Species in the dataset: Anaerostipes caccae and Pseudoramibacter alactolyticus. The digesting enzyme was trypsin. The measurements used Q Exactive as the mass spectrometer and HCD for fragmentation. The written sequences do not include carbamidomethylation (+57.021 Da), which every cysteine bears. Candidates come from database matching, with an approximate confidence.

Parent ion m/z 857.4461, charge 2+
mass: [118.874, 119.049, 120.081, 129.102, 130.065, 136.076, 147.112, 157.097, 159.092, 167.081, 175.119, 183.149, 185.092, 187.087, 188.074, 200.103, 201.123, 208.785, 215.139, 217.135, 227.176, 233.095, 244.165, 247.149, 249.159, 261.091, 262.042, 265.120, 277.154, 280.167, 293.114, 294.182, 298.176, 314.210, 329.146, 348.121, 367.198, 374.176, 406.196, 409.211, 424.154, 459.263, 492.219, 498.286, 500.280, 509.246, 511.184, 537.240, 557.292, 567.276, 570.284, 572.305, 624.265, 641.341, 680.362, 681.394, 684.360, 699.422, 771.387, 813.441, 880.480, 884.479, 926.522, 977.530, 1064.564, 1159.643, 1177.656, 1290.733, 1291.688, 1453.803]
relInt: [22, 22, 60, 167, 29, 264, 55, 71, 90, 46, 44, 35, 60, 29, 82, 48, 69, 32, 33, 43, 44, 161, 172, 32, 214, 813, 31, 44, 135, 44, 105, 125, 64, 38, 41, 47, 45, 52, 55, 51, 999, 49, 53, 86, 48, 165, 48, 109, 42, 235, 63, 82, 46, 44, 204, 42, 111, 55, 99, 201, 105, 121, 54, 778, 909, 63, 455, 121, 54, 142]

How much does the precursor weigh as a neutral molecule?
Multiplying (m/z − 1.00728) by 2 gives a neutral mass of 1712.878 Da.

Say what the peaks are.
147.112 (y1 +K) | 294.182 (y2 +F) | 409.211 (y3 +D) | 567.276 (y5 +SA) | 680.362 (y6 +L) | 880.480 (y8 +SI) | 977.530 (y9 +P) | 1064.564 (y10 +S) | 1177.656 (y11 +L) | 1290.733 (y12 +I) | 1453.803 (y13 +Y) | 261.091 (b2 +ME) | 424.154 (b3 +Y) | 537.240 (b4 +I) | 129.102 (y1-H2O) | 277.154 (y2-NH3) | 1159.643 (y11-H2O) | 233.095 (a2) | 509.246 (a4) | 157.097 (internal-SP-CO) | 167.081 (internal-SP-H2O) | 185.092 (internal-SP) | 201.123 (internal-LS) | 227.176 (internal-IL) | 265.120 (internal-EY-CO) | 280.167 (internal-LSP-H2O) | 293.114 (internal-EY) | 298.176 (internal-LSP) | 314.210 (internal-ILS) | 406.196 (internal-EYI) | 120.081 (immonium F) | 136.076 (immonium Y)

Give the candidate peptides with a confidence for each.
MEYILSPSILSADFK (99%)

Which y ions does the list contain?
y1, y2, y3, y5, y6, y8, y9, y10, y11, y12 and y13.

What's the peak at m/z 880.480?
At m/z 880.480 the ion is y8, which denotes the last 8 residues (SILSADFK), charge 1+.

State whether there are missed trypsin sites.
There are none.